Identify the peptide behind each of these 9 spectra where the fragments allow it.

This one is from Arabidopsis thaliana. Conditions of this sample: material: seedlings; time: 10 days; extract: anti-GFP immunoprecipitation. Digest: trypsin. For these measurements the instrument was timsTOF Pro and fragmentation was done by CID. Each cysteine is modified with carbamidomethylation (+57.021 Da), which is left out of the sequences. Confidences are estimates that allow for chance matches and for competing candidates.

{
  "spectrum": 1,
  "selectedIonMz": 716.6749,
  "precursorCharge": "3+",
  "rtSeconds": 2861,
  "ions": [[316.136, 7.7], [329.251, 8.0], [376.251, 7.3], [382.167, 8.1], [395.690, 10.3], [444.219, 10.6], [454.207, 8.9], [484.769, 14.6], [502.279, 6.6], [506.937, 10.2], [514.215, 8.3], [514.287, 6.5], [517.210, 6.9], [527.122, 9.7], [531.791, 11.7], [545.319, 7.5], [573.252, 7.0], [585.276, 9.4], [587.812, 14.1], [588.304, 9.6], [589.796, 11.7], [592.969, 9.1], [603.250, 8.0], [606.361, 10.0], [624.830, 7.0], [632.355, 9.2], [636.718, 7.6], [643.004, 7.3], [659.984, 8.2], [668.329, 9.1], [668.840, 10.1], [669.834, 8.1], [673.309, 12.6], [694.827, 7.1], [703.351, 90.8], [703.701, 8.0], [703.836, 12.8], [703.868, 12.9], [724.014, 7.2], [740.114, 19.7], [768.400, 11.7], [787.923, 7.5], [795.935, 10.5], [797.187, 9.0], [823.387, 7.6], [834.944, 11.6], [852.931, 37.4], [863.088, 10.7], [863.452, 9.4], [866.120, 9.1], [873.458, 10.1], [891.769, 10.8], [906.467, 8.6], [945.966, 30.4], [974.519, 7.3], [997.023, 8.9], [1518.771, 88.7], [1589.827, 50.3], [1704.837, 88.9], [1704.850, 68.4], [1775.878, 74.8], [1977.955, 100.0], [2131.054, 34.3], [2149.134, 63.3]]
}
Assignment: GLSDADALACLCESVRAPSR (highly likely)
Intensity explained: 45%
Annotation: 587.812 [y10^2] | 703.351 [y12^2] | 1518.771 [y13] | 1704.837 [y15] | 852.931 [y15^2] | 1775.878 [y16] | 945.966 [y17^2] | 1977.955 [y18] | 659.984 [y18^3] | 444.219 [b5] | 694.827 [y12-17^2]

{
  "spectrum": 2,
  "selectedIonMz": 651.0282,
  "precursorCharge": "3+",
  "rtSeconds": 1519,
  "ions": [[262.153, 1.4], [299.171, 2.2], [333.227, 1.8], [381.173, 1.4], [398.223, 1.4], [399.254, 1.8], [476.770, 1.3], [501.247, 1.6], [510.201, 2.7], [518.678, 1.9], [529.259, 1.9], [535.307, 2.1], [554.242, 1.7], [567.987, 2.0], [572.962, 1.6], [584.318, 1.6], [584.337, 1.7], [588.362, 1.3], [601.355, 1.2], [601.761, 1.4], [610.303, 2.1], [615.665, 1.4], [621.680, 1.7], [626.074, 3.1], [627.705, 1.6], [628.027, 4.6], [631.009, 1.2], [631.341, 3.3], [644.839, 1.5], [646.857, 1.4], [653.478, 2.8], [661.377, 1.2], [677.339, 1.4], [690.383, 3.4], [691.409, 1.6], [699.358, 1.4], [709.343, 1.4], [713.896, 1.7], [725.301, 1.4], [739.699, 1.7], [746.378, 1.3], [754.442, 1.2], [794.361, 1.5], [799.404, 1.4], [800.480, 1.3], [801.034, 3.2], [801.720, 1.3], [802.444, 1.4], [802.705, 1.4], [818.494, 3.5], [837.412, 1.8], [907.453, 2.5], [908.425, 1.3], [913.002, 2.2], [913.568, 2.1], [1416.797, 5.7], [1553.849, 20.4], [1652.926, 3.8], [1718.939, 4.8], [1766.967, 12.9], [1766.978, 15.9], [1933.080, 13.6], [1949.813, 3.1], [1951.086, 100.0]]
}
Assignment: ALNVHENELLKDNKVSK (highly likely)
Intensity explained: 58%
Annotation: 690.383 [y6] | 818.494 [y7] | 1416.797 [y12] | 1553.849 [y13] | 1652.926 [y14] | 1766.967 [y15] | 299.171 [b3] | 535.307 [b5] | 907.453 [b8] | 631.341 [b11^2] | 800.480 [y7-18] | 913.568 [y8-18] | 1951.086 [precursor]

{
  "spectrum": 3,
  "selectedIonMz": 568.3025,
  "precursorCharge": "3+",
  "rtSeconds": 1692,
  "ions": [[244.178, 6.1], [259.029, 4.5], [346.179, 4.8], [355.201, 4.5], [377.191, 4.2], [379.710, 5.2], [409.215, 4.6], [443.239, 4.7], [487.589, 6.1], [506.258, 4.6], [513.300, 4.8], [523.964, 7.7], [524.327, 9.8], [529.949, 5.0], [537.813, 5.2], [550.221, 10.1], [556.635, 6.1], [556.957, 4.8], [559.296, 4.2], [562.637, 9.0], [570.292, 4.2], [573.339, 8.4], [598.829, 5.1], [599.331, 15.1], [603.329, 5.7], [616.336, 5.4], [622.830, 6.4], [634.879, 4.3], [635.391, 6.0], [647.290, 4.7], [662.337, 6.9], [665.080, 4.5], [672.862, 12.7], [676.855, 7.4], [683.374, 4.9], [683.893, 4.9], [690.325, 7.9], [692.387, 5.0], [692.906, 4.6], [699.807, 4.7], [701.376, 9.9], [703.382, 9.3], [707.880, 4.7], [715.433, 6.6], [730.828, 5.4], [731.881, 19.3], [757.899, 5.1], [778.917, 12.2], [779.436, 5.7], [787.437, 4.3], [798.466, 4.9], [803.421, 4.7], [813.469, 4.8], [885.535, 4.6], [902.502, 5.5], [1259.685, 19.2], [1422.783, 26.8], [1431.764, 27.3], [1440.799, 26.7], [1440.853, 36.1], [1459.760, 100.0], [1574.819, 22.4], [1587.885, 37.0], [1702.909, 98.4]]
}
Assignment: DFGDRVISVNRAEPK (highly likely)
Intensity explained: 32%
Annotation: 813.469 [y7] | 634.879 [y11^2] | 692.387 [y12^2] | 1440.799 [y13] | 1587.885 [y14] | 690.325 [b6] | 803.421 [b7] | 1459.760 [b13] | 355.201 [y3-18] | 683.374 [y12-18^2] | 683.893 [y12-17^2] | 1422.783 [y13-18] | 562.637 [precursor-17^3]

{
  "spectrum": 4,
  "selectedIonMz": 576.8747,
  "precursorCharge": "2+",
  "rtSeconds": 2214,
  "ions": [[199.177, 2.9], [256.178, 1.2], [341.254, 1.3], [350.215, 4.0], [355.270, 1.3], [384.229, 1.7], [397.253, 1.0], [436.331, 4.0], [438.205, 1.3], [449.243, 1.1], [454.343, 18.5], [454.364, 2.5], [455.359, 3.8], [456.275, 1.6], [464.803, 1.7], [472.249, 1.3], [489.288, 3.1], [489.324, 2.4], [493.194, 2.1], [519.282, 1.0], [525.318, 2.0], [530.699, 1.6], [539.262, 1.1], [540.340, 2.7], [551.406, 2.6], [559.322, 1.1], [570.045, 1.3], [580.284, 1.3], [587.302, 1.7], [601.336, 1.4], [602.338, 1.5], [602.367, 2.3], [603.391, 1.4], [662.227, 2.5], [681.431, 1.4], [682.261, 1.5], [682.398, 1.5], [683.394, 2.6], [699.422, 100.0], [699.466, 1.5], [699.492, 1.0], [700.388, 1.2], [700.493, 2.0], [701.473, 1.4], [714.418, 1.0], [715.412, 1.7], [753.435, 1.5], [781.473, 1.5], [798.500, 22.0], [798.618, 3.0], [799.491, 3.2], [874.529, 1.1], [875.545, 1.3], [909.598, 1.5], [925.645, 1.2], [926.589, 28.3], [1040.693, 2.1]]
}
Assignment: LLKVPISNIR (highly likely)
Intensity explained: 60%; Source protein: Translation factor GUF1 homolog, chloroplastic (At5g08650, Q9FNM5); Position in protein: 78-87
Annotation: 602.367 [y5] | 699.422 [y6] | 350.215 [y6^2] | 926.589 [y8] | 355.270 [b3] | 454.343 [b4] | 682.398 [y6-17] | 436.331 [b4-18]

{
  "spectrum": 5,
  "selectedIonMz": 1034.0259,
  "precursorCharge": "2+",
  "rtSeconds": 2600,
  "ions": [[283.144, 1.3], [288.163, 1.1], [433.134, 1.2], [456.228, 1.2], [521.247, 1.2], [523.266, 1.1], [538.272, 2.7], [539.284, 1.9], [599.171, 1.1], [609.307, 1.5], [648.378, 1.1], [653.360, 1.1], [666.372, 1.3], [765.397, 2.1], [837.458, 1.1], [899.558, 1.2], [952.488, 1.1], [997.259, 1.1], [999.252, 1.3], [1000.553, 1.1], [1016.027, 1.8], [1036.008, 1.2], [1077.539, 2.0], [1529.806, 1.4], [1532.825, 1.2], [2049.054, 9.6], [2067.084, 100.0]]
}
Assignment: QYFVVAGPKPEGFGQDSLK (about even)
Annotation: 1077.539 [y10] | 1529.806 [y15] | 538.272 [b4] | 765.397 [b7] | 521.247 [b4-17]

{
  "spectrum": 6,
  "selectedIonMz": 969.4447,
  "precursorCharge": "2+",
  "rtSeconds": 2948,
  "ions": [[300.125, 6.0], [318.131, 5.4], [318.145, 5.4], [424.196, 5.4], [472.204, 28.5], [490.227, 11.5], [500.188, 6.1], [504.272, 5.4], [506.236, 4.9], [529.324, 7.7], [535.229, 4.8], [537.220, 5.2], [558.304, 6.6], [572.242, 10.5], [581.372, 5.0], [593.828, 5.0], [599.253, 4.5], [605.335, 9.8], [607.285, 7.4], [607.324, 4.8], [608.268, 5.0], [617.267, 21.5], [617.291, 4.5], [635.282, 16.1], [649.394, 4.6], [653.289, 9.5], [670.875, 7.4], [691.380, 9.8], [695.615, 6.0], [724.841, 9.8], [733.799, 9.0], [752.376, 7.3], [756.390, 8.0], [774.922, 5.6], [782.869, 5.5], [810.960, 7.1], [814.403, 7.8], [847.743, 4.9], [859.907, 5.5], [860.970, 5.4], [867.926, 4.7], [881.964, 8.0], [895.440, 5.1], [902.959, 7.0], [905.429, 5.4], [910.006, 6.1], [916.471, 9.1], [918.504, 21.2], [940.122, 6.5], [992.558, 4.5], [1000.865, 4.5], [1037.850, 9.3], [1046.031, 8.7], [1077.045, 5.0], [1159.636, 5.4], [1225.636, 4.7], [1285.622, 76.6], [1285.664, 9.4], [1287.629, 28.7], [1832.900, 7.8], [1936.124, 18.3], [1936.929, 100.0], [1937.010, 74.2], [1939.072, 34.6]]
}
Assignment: TESTAYPSSFDFTDTLR (highly likely)
Intensity explained: 23%
Annotation: 504.272 [y4] | 605.335 [y5] | 1285.622 [y11] | 724.841 [y12^2] | 318.131 [b3] | 490.227 [b5] | 653.289 [b6] | 300.125 [b3-18] | 472.204 [b5-18] | 635.282 [b6-18]

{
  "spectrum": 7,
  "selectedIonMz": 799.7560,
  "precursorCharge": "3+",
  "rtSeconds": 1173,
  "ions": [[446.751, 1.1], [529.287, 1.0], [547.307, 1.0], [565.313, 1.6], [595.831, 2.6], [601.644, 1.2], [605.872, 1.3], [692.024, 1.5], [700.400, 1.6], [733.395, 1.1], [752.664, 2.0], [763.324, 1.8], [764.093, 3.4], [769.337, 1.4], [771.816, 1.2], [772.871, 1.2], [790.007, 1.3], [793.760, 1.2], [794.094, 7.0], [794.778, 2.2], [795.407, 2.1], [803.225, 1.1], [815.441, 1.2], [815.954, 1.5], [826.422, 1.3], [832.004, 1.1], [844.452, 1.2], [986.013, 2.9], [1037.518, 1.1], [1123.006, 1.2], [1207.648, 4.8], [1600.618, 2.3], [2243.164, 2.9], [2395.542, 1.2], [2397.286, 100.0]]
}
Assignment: EAVKHFGPAPGVPHSHSKPYVR (about even)
Annotation: 1207.648 [y10] | 565.313 [b5] | 595.831 [b12^2] | 547.307 [b5-18] | 793.760 [precursor-18^3] | 794.094 [precursor-17^3]

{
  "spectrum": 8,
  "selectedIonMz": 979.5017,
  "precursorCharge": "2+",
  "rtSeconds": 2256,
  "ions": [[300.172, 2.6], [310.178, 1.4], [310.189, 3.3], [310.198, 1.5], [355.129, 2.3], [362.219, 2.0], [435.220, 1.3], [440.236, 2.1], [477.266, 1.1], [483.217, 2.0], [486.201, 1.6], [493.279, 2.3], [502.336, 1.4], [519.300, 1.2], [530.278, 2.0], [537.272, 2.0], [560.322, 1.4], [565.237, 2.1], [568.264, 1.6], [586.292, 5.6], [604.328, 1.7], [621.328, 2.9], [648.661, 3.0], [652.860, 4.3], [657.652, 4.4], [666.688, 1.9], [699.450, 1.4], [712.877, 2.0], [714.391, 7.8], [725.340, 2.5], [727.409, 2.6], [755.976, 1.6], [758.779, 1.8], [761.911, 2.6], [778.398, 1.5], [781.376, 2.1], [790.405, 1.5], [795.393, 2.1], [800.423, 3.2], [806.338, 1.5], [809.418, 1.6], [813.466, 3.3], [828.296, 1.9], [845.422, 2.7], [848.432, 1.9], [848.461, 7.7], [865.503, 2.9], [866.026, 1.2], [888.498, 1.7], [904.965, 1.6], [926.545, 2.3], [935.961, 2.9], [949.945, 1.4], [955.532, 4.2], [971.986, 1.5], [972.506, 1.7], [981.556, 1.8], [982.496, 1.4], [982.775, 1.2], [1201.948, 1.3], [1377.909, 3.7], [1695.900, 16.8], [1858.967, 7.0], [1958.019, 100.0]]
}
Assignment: VYVGQGQDGVAAVKFEYK (highly likely)
Intensity explained: 56%
Annotation: 310.178 [y2] | 586.292 [y4] | 714.391 [y5] | 813.466 [y6] | 955.532 [y8] | 1695.900 [y16] | 848.432 [y16^2] | 1858.967 [y17] | 519.300 [y9-17^2] | 790.405 [y15-17^2] | 1958.019 [precursor]

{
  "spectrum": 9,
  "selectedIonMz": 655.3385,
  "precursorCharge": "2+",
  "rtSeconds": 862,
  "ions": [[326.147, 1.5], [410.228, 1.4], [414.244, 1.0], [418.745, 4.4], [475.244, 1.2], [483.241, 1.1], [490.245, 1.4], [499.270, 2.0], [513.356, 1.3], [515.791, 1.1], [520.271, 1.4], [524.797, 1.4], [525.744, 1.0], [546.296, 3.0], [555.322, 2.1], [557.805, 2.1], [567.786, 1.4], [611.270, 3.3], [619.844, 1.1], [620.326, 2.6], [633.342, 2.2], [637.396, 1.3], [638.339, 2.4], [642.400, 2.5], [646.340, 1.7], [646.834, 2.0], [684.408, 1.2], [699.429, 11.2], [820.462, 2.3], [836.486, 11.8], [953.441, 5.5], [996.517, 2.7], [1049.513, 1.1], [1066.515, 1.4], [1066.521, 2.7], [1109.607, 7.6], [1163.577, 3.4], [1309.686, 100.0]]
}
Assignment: AELCHGERLPK (almost certain)
Intensity explained: 83%
Annotation: 513.356 [y4] | 642.400 [y5] | 699.429 [y6] | 836.486 [y7] | 418.745 [y7^2] | 996.517 [y8] | 1109.607 [y9] | 611.270 [b5] | 953.441 [b8] | 1066.515 [b9] | 1163.577 [b10] | 410.228 [y7-17^2] | 490.245 [y8-17^2] | 546.296 [y9-18^2] | 646.340 [precursor-18^2] | 646.834 [precursor-17^2] | 1309.686 [precursor]